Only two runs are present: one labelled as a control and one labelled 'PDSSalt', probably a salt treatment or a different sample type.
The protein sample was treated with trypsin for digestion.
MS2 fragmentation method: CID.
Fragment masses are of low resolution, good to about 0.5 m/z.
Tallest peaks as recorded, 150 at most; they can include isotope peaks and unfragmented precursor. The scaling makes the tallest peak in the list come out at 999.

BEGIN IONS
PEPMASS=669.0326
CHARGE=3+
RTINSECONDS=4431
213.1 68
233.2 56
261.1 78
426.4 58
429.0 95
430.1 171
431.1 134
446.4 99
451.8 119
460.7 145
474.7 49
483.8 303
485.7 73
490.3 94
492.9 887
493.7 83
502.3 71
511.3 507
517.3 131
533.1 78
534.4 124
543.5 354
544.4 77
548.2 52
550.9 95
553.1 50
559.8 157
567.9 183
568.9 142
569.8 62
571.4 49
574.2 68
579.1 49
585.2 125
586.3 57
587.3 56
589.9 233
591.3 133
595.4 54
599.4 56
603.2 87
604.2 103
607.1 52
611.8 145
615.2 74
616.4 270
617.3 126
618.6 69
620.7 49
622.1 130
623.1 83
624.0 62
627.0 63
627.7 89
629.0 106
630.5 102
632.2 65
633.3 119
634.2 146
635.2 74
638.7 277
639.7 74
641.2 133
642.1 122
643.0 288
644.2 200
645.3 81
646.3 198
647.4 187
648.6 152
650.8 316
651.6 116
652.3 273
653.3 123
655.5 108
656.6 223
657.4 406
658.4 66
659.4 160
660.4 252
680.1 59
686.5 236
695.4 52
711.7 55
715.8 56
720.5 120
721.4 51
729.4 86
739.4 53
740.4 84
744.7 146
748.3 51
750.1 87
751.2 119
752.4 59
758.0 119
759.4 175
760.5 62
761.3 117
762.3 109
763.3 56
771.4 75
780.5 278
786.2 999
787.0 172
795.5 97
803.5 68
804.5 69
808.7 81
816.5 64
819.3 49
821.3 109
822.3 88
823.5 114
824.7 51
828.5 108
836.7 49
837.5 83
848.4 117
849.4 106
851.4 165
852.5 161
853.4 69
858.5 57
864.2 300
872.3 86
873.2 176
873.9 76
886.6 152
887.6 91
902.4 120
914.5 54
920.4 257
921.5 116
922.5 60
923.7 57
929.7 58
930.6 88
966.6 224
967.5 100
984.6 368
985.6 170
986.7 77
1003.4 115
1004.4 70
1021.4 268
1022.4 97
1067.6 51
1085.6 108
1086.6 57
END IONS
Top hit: FIASEGDTVTPGTIVAIVSK
Est. probability: 0.99
Could also be: none found
PTMs: none
Calculated monoisotopic mass: 2004.0779 Da
Error: -1.0 ppm
Intensity explained: 27%
Cleavages seen: 10 of 19
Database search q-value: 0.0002
Measured neutral mass: 2004.076 Da
Peak labels: 446.4 = y4, 517.3 = y5, 616.4 = y6, 984.6 = y10, 492.9 = y10^2+, 1085.6 = y11, 543.5 = y11^2+, 873.2 = y18^2+, 261.1 = b2, 548.2 = b5, 821.3 = b8, 920.4 = b9, 1021.4 = b10, 511.3 = b10^2+, 559.8 = b11^2+, 780.5 = b16^2+, 886.6 = b18^2+, 483.8 = y10-H2O^2+, 902.4 = b9-H2O, 233.2 = a2, 729.4 = y7 or y15^2+, 617.3 = y6 M+1, 921.5 = b9 M+1, 985.6 = y10 M+1, 1022.4 = b10 M+1, 1086.6 = y11 M+1